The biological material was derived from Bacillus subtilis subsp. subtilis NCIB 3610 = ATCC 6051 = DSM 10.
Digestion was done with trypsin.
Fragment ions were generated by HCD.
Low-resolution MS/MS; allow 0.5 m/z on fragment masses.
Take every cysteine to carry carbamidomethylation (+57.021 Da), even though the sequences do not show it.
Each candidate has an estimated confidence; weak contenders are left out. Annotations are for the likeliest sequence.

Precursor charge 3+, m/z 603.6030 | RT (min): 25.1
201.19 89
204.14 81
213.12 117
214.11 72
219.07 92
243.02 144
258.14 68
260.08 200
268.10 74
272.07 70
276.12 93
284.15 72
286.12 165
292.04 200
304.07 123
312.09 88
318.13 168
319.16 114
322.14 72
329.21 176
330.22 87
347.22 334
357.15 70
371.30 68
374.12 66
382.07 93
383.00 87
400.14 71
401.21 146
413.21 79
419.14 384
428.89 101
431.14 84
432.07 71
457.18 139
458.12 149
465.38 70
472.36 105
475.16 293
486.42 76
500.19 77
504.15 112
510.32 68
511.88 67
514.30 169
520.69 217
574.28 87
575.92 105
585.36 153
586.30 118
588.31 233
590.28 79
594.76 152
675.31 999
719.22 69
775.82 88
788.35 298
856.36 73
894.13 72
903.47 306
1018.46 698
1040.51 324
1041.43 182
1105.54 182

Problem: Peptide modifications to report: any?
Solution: Nope.

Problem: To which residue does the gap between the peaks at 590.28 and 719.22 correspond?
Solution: Between the peaks lies a gap of 128.94, matching glutamate (E), for which the residue mass is 129.04.

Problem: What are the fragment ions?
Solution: 374.12 y3 +NIK; 590.28 y5 +TD; 719.22 y6 +E; 856.36 y7 +H; 428.89 y7^2; 472.36 y8^2 +S; 1040.51 y9 +P; 520.69 y9^2; 347.22 b3 +MQS; 357.15 y3-17; 575.92 y10-18^2; 329.21 b3-18; 243.02 b2-17 or y2-17; 260.08 b2 or y2; 1041.43 y9 M+1

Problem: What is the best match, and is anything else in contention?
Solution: MQSMYQPSHETDNIK [98%]

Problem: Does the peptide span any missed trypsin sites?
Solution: It has none.